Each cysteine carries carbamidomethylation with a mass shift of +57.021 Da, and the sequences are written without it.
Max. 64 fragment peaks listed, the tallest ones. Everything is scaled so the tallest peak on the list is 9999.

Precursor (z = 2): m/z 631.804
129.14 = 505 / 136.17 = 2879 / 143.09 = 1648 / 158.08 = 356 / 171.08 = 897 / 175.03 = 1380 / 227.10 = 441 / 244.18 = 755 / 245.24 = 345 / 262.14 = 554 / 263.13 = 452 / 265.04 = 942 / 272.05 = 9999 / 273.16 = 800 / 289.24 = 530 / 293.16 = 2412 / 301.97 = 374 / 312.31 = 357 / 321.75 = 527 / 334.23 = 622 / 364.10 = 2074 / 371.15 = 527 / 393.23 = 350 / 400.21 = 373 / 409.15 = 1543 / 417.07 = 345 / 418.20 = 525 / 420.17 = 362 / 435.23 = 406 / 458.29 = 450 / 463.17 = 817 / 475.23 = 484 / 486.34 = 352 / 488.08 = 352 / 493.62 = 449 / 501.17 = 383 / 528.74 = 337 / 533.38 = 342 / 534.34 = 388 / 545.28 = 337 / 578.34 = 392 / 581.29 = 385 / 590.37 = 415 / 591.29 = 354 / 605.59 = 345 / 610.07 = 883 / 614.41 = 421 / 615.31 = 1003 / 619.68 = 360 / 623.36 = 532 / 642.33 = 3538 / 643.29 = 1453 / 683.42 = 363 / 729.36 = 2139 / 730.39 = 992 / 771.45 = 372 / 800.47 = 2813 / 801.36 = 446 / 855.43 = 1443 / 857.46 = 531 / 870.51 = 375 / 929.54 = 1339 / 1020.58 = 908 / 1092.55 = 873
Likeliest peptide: AVYEASPASDPR
Confidence: almost certain
Runners-up: -
Elemental formula: C54H83N15O20; Calculated monoisotopic mass: 1261.5939 Da; Matched intensity: 56%; Bonds covered: 8 of 11; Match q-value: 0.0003; Neutral mass: 1261.593 Da
Identified fragments:
mz,ion
136.17,Imm-Y
143.09,a2
158.08,y1-17
171.08,b2
175.03,y1
272.05,y2
321.75,y6(2+)
334.23,b3
435.23,a4
463.17,b4
534.34,b5
545.28,y5
642.33,y6
643.29,y6 M+1
729.36,y7
730.39,y7 M+1
771.45,b8-18
800.47,y8
801.36,y8 M+1
929.54,y9
1092.55,y10

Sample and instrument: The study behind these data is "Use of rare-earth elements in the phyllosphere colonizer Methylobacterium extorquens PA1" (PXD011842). The biological source of the sample is Methylorubrum extorquens PA1. Experimental condition: strain: PA1; material: bacterial cells. Digestion of the proteins employed trypsin. MS/MS on Orbitrap Fusion, fragmentation by HCD. MS2 resolution: low (0.5 m/z tolerance).